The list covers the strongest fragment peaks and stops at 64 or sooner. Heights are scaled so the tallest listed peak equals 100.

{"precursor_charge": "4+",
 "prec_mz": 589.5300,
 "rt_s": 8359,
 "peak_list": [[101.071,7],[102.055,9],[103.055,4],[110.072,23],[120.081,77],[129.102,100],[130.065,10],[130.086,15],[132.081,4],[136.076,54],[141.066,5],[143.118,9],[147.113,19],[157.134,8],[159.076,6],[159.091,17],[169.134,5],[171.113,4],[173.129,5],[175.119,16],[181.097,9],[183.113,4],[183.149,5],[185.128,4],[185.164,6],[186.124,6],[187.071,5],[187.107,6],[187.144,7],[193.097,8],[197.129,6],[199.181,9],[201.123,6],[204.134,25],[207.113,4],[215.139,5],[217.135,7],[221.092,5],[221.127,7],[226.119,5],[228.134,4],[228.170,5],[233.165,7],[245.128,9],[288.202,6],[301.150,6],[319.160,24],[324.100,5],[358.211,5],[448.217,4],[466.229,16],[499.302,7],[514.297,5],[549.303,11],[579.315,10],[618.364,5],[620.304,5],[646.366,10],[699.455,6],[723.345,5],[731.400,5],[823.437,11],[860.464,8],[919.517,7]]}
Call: VKYGNADGEYC(cam)KFPFLFN(deam)GK
Estimated confidence: 0.90
PTMs: carbamidomethylation on C11 and deamidation on N18
Chemical formula: C110H155N25O31S
Precursor error: -5.6 ppm
Matched intensity: 55%
Bond coverage: 7 of 19
Species: Homo sapiens
Order taken from the database: V1-K2, Y3-F13, P14-F15
Peak identities: 129.102 is y1-18; 120.081 is immonium F; 136.076 is immonium Y; 204.134 is y2; 319.160 is y3; 147.113 is y1; 466.229 is y4; 130.086 is y1-17; 823.437 is y7; 579.315 is y5; 102.055 is immonium E; 301.150 is y3-18; 187.107 is y2-17; 186.124 is y2-18; 358.211 is int(PFL); 620.304 is int(PFLFN(deam)); 228.170 is b2; 448.217 is y4-18

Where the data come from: The sample comes from Homo sapiens. Sample details: material: primary fibroblasts; treatment: interleukin 1-beta; extract: cytoplasmic fraction; method: Q Exactive, data-dependent, label-free. Digestion protease: trypsin. Dissociation method: HCD.